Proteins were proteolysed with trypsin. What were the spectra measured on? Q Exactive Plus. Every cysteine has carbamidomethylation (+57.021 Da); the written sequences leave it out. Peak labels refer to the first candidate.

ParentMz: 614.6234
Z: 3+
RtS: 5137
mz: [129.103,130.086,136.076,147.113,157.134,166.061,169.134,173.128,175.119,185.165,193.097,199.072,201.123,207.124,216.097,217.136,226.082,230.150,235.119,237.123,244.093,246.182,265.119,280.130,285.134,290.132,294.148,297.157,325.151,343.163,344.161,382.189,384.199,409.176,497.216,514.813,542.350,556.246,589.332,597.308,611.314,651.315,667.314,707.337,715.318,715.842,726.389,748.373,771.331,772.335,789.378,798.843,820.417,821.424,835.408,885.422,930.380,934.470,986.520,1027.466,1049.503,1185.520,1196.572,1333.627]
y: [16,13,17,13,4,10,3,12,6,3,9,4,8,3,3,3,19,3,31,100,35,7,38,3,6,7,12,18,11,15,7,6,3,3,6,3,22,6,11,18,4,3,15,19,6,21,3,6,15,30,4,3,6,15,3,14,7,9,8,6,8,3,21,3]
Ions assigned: 129.103 = y1-18, 130.086 = y1-17, 136.076 = imm Y, 147.113 = y1, 207.124 = internal PH-28, 216.097 = internal GSA, 235.119 = internal PH, 237.123 = a2, 246.182 = y2, 265.119 = b2, 285.134 = internal HF, 382.189 = internal FPH, 589.332 = y6, 667.314 = y12^2, 707.337 = y13-17^2, 715.842 = y13^2, 726.389 = y7, 789.378 = y14^2, 798.843 = b14^2, 930.380 = b7, 1049.503 = y10, 1196.572 = y11, 1333.627 = y12
Possible sequences:
1. TYFPHFDVSHGSAQVK with a sodium ion in place of a proton (+21.982 Da) (unlocalised), 0.90
Precursor neutral mass: 1840.848 Da